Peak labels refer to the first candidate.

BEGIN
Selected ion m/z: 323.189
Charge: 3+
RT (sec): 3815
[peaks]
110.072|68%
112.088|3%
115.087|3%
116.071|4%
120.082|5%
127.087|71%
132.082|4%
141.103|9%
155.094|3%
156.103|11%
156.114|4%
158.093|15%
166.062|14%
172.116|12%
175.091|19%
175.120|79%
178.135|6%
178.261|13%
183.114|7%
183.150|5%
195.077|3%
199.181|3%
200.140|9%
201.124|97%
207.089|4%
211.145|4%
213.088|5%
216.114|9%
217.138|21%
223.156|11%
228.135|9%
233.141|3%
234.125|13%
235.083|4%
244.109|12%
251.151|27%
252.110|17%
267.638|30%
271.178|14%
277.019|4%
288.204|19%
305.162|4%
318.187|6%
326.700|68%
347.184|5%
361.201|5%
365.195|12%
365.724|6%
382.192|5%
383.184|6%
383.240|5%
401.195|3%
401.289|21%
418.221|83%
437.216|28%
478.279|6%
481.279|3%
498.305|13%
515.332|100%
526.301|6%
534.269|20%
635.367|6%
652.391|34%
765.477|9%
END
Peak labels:
ion	m/z
imm H	110.072
imm R-17	112.088
y1-17	158.093
a2	175.091
y1	175.120
int NI-28	200.140
int LH-28	223.156
int NI	228.135
int LH	251.151
int HN	252.110
y2-17	271.178
y2	288.204
y5-17^2	318.187
y5^2	326.700
int LHN	365.195
int MLH	382.192
y6^2	383.240
y3	401.289
int LHNI	478.279
y4-17	498.305
y4	515.332
y5-17	635.367
y5	652.391
y6	765.477
Hits:
1. AMLHNILR 0.99
Mods: none
Monoisotopic mass: 966.5433 Da
Explained intensity: 51%
Bonds covered: 6 of 7
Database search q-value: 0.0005
Protein: Hemolysin protein (RHE_CH00373, Q2KD91)
Location: 77-84
Organism: Rhizobium etli
Precursor neutral mass: 966.545 Da
Residues the ladder does not order: A1-M2

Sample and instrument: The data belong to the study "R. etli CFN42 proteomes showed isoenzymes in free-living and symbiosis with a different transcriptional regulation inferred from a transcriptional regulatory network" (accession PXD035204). Source organism: Rhizobium etli CFN 42. The enzyme used for digestion was trypsin. Measured on LTQ (HCD).